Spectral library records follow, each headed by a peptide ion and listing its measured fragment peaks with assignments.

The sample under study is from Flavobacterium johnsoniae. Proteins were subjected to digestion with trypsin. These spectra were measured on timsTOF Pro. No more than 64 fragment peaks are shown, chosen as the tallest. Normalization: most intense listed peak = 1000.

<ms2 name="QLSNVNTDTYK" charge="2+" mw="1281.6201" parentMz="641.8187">
<peaks>
<Peak peak_mz="1264.6168" RelativeIntensity="1000"/>
<Peak peak_mz="1041.4811" RelativeIntensity="419" assignment="y9"/>
<Peak peak_mz="741.3400" RelativeIntensity="417" assignment="y6"/>
<Peak peak_mz="627.3014" RelativeIntensity="199" assignment="y5"/>
<Peak peak_mz="1247.5885" RelativeIntensity="177"/>
<Peak peak_mz="1283.6327" RelativeIntensity="127"/>
<Peak peak_mz="954.4456" RelativeIntensity="114" assignment="y8"/>
<Peak peak_mz="526.2527" RelativeIntensity="87" assignment="y4"/>
<Peak peak_mz="840.4076" RelativeIntensity="81" assignment="y7"/>
<Peak peak_mz="411.2260" RelativeIntensity="74" assignment="y3"/>
<Peak peak_mz="724.3083" RelativeIntensity="59" assignment="y6-NH3"/>
<Peak peak_mz="480.2478" RelativeIntensity="58"/>
<Peak peak_mz="1024.4667" RelativeIntensity="56" assignment="y9-NH3"/>
<Peak peak_mz="312.1537" RelativeIntensity="53" assignment="b3-NH3"/>
<Peak peak_mz="723.3370" RelativeIntensity="50" assignment="y6-H2O"/>
<Peak peak_mz="363.1632" RelativeIntensity="49"/>
<Peak peak_mz="525.2667" RelativeIntensity="45" assignment="b5-NH3"/>
<Peak peak_mz="427.2029" RelativeIntensity="34"/>
<Peak peak_mz="921.3932" RelativeIntensity="34"/>
<Peak peak_mz="938.4274" RelativeIntensity="33"/>
<Peak peak_mz="524.2850" RelativeIntensity="31" assignment="b5-H2O"/>
<Peak peak_mz="609.2954" RelativeIntensity="31" assignment="y5-H2O"/>
<Peak peak_mz="751.3325" RelativeIntensity="29"/>
<Peak peak_mz="854.4011" RelativeIntensity="28" assignment="b8-H2O"/>
<Peak peak_mz="616.7797" RelativeIntensity="26"/>
<Peak peak_mz="939.4139" RelativeIntensity="26"/>
<Peak peak_mz="497.2596" RelativeIntensity="24"/>
<Peak peak_mz="696.2930" RelativeIntensity="23"/>
<Peak peak_mz="956.4308" RelativeIntensity="23" assignment="b9-NH3"/>
<Peak peak_mz="469.2238" RelativeIntensity="22" assignment="y8-NH3²⁺"/>
<Peak peak_mz="526.2363" RelativeIntensity="22"/>
<Peak peak_mz="559.7609" RelativeIntensity="21"/>
<Peak peak_mz="850.3881" RelativeIntensity="21"/>
<Peak peak_mz="852.3876" RelativeIntensity="21"/>
<Peak peak_mz="851.4050" RelativeIntensity="20"/>
<Peak peak_mz="577.2565" RelativeIntensity="19"/>
<Peak peak_mz="633.0415" RelativeIntensity="19"/>
<Peak peak_mz="503.7334" RelativeIntensity="19"/>
<Peak peak_mz="937.4273" RelativeIntensity="19" assignment="y8-NH3"/>
<Peak peak_mz="508.2379" RelativeIntensity="18" assignment="y4-H2O"/>
<Peak peak_mz="398.2066" RelativeIntensity="18"/>
<Peak peak_mz="337.1126" RelativeIntensity="18"/>
<Peak peak_mz="1119.4929" RelativeIntensity="18" assignment="b10-NH3"/>
<Peak peak_mz="633.7552" RelativeIntensity="17"/>
<Peak peak_mz="381.1755" RelativeIntensity="16"/>
<Peak peak_mz="414.1636" RelativeIntensity="16"/>
<Peak peak_mz="380.1922" RelativeIntensity="16"/>
<Peak peak_mz="752.3014" RelativeIntensity="16"/>
<Peak peak_mz="1007.4431" RelativeIntensity="16"/>
<Peak peak_mz="504.2240" RelativeIntensity="16"/>
<Peak peak_mz="1053.4484" RelativeIntensity="16"/>
<Peak peak_mz="623.8138" RelativeIntensity="16"/>
<Peak peak_mz="623.2761" RelativeIntensity="15"/>
<Peak peak_mz="284.1615" RelativeIntensity="15"/>
<Peak peak_mz="676.2902" RelativeIntensity="15"/>
<Peak peak_mz="705.3245" RelativeIntensity="15"/>
<Peak peak_mz="793.3232" RelativeIntensity="15"/>
<Peak peak_mz="879.3698" RelativeIntensity="15"/>
<Peak peak_mz="397.2064" RelativeIntensity="15"/>
<Peak peak_mz="616.3495" RelativeIntensity="15"/>
<Peak peak_mz="1119.5479" RelativeIntensity="15"/>
<Peak peak_mz="842.4210" RelativeIntensity="15"/>
<Peak peak_mz="294.1483" RelativeIntensity="14"/>
<Peak peak_mz="408.1913" RelativeIntensity="14"/>
</peaks>
</ms2>
Estimated confidence: confident, 99%